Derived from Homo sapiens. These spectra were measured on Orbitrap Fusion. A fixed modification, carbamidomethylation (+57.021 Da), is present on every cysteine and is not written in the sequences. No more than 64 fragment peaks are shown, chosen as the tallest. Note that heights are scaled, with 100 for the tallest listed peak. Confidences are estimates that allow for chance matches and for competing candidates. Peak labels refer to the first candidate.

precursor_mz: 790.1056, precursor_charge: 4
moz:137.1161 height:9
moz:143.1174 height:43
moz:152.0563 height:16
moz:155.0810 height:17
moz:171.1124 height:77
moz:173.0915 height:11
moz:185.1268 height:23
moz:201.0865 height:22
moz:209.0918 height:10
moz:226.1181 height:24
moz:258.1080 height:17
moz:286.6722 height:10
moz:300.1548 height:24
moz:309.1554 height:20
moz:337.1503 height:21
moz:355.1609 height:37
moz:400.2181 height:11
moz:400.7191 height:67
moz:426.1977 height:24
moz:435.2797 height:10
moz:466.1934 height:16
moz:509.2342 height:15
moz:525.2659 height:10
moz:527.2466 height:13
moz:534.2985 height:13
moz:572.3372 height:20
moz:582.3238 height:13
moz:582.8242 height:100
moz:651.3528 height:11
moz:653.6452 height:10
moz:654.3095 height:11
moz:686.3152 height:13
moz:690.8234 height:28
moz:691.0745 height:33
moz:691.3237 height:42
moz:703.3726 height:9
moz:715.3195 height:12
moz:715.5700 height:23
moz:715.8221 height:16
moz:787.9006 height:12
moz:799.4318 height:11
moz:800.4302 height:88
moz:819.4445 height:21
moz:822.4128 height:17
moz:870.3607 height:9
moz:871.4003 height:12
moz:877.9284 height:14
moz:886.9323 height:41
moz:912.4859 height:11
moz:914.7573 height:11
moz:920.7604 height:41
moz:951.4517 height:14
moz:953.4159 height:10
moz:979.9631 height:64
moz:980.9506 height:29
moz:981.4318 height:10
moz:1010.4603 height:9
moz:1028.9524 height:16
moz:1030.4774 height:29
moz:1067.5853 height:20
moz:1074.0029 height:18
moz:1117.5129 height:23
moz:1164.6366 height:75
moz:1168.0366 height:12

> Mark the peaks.
y1 +R(+10) 185.1268, y3 +NK(+8) 435.2797, y4 +H 572.3372, y4++ 286.6722, y5 +M 703.3726, y6 +P 800.4302, y6++ 400.7191, y9 +PAV 1067.5853, y9++ 534.2985, y10 +P 1164.6366, y10++ 582.8242, y11++ +H 651.3528, y14++ +GSE 787.9006, y15++ +S(ph) 871.4003, y18++ +GEE 1028.9524, y27+++ 953.4159, y27++++ 715.3195, b2 +VA 171.1124, b3 +E 300.1548, b6 +PGA 525.2659, b7 +E 654.3095, y15-H3PO4++ 822.4128, y16-H3PO4++ 886.9323, y17-H3PO4++ 951.4517, y18-H3PO4++ 979.9631, y20-H3PO4++ 1074.0029, y21-H3PO4++ 1117.5129, y22-H3PO4++ 1168.0366, a2 143.1174, int(PG) 155.0810, int(AT) 173.0915, int(AE) 201.0865, int(PGA) 226.1181, int(GAE) 258.1080, int(AEPG) 355.1609, int(PGAEA) 426.1977, int(PGAEAT) 527.2466, y27++++ 13C 715.5700, y27++++ 13C2 715.8221

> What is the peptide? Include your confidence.
VAEPGAEATSSTGEES(ph)GSEHPPAVPMHNK(+8)R(+10) 0.90; or VAEPGAEATSSTGEESGS(ph)EHPPAVPMHNK(+8)R(+10) 0.10
Same sequence; the site is what is uncertain.